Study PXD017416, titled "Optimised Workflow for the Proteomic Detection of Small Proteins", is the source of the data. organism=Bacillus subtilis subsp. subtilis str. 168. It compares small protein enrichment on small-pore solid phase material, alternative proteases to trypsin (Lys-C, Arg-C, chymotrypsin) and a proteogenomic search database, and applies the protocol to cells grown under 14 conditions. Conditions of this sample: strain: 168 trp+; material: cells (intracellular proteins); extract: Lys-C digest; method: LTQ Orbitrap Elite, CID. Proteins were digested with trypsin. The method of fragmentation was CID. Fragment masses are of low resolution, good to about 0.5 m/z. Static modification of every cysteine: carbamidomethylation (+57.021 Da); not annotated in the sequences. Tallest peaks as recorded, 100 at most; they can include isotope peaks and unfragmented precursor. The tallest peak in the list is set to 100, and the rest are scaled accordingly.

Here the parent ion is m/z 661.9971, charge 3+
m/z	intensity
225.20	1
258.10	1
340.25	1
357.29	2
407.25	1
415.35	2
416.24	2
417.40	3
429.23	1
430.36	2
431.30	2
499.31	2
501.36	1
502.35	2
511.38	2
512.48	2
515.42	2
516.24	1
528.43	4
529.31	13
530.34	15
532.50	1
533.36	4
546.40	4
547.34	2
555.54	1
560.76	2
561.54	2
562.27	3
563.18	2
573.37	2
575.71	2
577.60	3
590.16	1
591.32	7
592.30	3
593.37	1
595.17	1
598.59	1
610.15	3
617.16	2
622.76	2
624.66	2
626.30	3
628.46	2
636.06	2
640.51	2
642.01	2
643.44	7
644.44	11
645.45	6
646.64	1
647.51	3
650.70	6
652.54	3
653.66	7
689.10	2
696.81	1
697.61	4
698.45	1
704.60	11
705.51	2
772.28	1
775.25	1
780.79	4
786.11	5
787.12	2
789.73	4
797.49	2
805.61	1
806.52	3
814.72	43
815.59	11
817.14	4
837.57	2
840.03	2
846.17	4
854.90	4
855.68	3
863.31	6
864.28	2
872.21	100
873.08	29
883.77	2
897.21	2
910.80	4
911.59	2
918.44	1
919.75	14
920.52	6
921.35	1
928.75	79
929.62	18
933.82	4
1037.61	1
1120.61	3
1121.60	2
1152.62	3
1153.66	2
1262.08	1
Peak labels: y5 591.32, y7 806.52, y10 1120.61, y10(2+) 560.76, y13(2+) 704.60, y14(2+) 786.11, y15(2+) 814.72, y16(2+) 872.21, y17(2+) 928.75, b3 357.29, b13(2+) 697.61, b16(2+) 854.90, b17(2+) or y17-H2O(2+) 919.75, y5 isotope 592.30, y10 isotope 1121.60
Matches: {"KIDGYTSVGTRSQPSMEK": 0.99}
Calculated mass: 1982.9731 Da | Precursor mass error: -1.8 ppm | Share of listed intensity explained: 49% | Bonds covered: 9 of 17 | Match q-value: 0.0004 | From protein: Putative ABC transporter substrate-binding lipoprotein YhfQ (yhfQ, C0SP94) | Position in protein: 90-107 | Species: Bacillus subtilis | Order not fixed by the main ion series: T6-V8, G9-R11, S12-Q13, P14-M16, E17-K18